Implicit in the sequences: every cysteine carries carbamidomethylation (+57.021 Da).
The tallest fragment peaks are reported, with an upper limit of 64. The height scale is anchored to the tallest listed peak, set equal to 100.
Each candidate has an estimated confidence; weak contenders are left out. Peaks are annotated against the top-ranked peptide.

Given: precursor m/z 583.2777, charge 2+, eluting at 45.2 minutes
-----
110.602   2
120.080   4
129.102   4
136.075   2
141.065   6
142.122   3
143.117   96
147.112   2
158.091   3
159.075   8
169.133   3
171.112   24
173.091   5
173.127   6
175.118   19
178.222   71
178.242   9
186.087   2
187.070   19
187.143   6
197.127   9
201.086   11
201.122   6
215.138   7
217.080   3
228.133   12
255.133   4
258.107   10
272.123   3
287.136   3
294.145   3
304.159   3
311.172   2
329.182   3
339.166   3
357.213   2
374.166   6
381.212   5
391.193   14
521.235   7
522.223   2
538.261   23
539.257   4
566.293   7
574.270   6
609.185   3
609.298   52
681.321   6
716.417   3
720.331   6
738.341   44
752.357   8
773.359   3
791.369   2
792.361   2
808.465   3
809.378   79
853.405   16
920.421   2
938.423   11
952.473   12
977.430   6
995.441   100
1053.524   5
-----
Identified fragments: {"y1+ +R": 175.118, "y2+ +E": 304.159, "y3+ +S": 391.193, "y4+ +F": 538.261, "y5+ +A": 609.298, "y6+ +E": 738.341, "y7+ +A": 809.378, "y8+ +E": 938.423, "y9+ +G": 995.441, "b2+ +GI": 171.112, "b3+ +G": 228.133, "y1-NH3+": 158.091, "y2-NH3+": 287.136, "y3-NH3+": 374.166, "y4-NH3+": 521.235, "y6-H2O+": 720.331, "y7-H2O+": 791.369, "y9-H2O+": 977.430, "b4-H2O+": 339.166, "a2+": 143.117, "parent-H2O++": 574.270, "internal GE-CO": 159.075, "internal EA-CO": 173.091, "internal GE": 187.070, "internal EA": 201.086, "internal SE": 217.080, "internal GEA": 258.107, "internal AEA": 272.123, "immonium F": 120.080}
Candidates, best first: {"GIGEAEAFSER": "high"}
Modifications: none; Molecular formula: C49H76N14O19; Monoisotopic mass: 1164.5411 Da; Mass error: -0.2 ppm; Intensity explained: 71%; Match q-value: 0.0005; Peptide ends: one end was not made by the enzyme

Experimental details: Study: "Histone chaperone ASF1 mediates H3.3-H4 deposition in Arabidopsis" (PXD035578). Sampled organism(s): Arabidopsis thaliana. Co-immunoprecipitation of epitope-tagged ASF1 from young inflorescences; urea digestion with Lys-C and trypsin; C18 desalting; 140 min nano-LC gradient on an in-house ReproSil C18 column; Orbitrap Fusion/Lumos MS/MS. Sample details: strain: Col-0; method: IP-MS, 140 min gradient, Orbitrap. Proteolysis was carried out with trypsin. Fragmentation method: HCD.